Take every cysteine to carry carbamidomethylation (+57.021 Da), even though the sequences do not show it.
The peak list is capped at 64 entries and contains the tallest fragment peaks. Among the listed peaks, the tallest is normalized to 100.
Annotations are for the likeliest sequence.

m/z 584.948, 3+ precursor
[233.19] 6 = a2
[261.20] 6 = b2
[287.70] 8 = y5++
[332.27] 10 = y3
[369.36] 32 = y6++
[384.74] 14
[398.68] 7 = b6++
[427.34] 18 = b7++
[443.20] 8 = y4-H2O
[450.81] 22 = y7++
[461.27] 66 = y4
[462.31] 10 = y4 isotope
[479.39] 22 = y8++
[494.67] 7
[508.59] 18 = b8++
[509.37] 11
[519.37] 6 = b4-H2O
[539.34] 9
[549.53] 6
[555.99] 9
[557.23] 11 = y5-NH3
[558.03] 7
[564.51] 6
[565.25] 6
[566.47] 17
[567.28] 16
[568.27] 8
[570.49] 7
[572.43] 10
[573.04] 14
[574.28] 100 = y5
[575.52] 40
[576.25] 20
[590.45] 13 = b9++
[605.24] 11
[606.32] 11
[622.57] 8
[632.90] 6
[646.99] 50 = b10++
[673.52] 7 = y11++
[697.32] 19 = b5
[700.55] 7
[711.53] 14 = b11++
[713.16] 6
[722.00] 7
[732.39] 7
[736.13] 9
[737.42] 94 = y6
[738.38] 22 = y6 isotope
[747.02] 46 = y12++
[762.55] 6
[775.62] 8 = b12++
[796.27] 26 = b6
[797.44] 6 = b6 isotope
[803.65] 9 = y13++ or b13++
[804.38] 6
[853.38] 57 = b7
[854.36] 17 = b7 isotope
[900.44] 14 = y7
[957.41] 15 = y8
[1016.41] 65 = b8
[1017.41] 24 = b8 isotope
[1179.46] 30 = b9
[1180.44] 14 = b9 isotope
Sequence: FLFECVGYYLEQGK (99%)
Modifications: only the fixed ones | Elemental formula: C83H117N17O23S | Intensity explained: 76% | Bonds covered: 10 of 13 | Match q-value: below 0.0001 | Measured neutral mass: 1751.822 Da | Order not fixed by the main ion series: F1-L2, E4-C5, G13-K14

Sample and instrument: The biological source of the sample is Magallana gigas. Recorded for this sample: material: gill mitochondria; extract: phosphoprotein-enriched mitochondrial proteins. Proteolysis was carried out with trypsin. Fragment m/z values are accurate only to about 0.5.